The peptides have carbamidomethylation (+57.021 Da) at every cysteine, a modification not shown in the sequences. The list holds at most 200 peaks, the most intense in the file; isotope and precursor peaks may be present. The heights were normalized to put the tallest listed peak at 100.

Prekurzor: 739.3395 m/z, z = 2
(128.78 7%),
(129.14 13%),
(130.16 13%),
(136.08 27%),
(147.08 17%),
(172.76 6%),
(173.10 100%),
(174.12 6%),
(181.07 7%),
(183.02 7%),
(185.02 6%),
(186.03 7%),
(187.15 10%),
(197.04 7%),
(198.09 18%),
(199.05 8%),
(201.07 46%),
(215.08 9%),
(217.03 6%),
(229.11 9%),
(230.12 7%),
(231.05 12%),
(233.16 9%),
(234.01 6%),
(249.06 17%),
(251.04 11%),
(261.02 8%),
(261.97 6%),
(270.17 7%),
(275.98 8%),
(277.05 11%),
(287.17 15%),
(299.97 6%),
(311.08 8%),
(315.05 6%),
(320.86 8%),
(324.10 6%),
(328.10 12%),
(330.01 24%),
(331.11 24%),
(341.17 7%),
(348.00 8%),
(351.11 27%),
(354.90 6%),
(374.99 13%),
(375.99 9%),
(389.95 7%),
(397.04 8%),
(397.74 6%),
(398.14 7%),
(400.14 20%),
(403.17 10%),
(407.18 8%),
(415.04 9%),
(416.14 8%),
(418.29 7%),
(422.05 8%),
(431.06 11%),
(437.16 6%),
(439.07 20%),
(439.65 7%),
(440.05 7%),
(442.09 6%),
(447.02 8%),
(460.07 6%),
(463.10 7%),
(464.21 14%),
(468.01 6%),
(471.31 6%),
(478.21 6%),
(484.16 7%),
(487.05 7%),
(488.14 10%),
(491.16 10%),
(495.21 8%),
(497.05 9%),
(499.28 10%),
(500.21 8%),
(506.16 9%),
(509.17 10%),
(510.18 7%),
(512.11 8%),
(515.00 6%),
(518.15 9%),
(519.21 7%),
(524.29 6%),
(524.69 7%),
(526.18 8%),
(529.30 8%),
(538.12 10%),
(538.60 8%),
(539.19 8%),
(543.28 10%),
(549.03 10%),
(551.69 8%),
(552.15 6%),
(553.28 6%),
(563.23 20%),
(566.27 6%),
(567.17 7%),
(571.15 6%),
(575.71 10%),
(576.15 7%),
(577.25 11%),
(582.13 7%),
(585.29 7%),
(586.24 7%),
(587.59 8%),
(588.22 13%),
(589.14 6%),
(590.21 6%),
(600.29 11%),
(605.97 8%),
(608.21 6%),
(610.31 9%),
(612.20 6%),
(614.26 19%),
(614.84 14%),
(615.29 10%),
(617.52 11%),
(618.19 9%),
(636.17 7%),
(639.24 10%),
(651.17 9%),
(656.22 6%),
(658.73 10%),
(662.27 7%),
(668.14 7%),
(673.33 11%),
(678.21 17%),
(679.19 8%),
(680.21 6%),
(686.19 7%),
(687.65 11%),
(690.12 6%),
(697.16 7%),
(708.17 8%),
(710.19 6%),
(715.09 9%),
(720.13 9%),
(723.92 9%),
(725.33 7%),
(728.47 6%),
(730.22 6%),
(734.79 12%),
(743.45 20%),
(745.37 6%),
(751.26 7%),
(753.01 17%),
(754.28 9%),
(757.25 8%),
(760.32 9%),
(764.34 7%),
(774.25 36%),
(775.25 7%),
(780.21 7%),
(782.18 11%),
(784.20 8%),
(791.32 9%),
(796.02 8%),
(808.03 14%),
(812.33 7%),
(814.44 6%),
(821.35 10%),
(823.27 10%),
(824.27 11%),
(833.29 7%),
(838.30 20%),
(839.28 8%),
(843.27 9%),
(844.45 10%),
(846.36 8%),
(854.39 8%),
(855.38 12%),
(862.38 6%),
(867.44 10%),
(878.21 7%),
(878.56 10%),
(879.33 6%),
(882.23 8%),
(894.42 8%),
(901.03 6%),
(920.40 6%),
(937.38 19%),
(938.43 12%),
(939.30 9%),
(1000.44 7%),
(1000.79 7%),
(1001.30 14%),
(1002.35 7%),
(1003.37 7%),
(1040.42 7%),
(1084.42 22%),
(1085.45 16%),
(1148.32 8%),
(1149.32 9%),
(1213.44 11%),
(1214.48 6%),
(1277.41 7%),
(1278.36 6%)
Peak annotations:
y1 +K	147.08
y3 +GM[Oxidation]	351.11
y4 +L	464.21
y5 +V	563.23
y6 +D	678.21
y7 +C	838.30
y8 +Y	1001.30
y10 +EF	1277.41
y10^2	639.24
b2 +SI	201.07
b3 +E	330.01
y2-NH3	277.05
b2-H2O	183.02
a2	173.10
a5	612.20
immonium Y	136.08
y6 iso1	679.19
y7 iso1	839.28
y8 iso1	1002.35
y10 iso1	1278.36
Best match: SIEFYCDVLGM[Oxidation]K
Estimated probability: 99%
Modifications: oxidation on M11
Elemental formula: C65H100N14O21S2
Calculated monoisotopic mass: 1476.6629 Da
Mass error: +1.1 ppm
Share of listed intensity explained: 20%
Cleavages seen: 9 of 11
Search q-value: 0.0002
Taxon: Trichodesmium erythraeum
Neutral mass: 1476.664 Da
Residues the ladder does not order: S1-I2, G10-M11

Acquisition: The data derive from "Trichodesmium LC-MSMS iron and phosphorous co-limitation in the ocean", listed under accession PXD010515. The sample under study is from Trichodesmium erythraeum IMS101. Recorded for this sample: strain: IMS101. Proteins were cut into peptides with trypsin. Acquired on Orbitrap Fusion. Fragments were measured at unit resolution, so match them within 0.5 m/z.